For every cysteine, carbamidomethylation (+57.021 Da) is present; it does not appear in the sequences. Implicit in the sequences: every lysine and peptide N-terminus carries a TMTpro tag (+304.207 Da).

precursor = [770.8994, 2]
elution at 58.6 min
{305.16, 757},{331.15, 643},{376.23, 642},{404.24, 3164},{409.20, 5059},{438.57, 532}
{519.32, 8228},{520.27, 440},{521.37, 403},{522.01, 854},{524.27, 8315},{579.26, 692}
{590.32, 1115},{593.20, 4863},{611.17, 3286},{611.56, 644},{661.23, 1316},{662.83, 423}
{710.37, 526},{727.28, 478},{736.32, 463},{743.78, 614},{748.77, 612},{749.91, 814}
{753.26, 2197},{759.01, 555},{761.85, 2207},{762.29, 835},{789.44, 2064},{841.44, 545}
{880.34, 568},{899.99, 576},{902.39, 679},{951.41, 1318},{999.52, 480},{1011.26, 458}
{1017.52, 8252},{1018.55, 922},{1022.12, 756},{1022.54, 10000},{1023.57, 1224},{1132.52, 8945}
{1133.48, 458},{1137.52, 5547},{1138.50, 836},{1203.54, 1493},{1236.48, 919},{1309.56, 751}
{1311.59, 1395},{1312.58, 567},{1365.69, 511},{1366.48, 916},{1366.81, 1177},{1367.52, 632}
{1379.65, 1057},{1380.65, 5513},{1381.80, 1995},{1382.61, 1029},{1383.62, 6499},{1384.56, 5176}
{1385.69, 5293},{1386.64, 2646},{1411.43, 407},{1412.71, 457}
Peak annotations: 409.20 = y3 +AYR, 524.27 = y4 +D, 880.34 = y7 +QLD, 951.41 = y8 +A, 1022.54 = y9 +A, 1137.52 = y10 +D, 404.24 = b1 +V, 519.32 = b2 +D, 590.32 = b3 +A, 661.23 = b4 +A, 789.44 = b5 +Q, 902.39 = b6 +L, 1017.52 = b7 +D, 1132.52 = b8 +D, 1203.54 = b9 +A, 1366.81 = b10 +Y, 999.52 = b7-H2O, 376.23 = a1, 761.85 = precursor-H2O²⁺, 520.27 = b2 M+1, 1018.55 = b7 M+1, 1023.57 = y9 M+1, 1133.48 = b8 M+1, 1138.50 = y10 M+1
Top candidate: VDAAQLDDAYR (99%)
Mods: only the fixed ones; Elemental formula: C60[13C]7H106N16[15N]2O23; Theoretical neutral mass: 1539.7854 Da; Precursor error: -0.7 ppm; Share of listed intensity explained: 56%; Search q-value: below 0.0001; Protein match: Bifunctional glutamine synthetase adenylyltransferase/adenylyl-removing enzyme (glnE, A0A291Q631); Protein's organism: Streptomyces formicae; Precursor neutral mass: 1539.784 Da

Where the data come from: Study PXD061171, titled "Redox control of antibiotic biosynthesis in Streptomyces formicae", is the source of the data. Sample organism: Streptomyces formicae. Sample details: material: whole-cell biomass; medium: SFM agar; time: 5 days growth. The digesting enzyme was trypsin. The measurements used Orbitrap Eclipse as the mass spectrometer and CID for fragmentation. Fragment masses are of low resolution, good to about 0.5 m/z.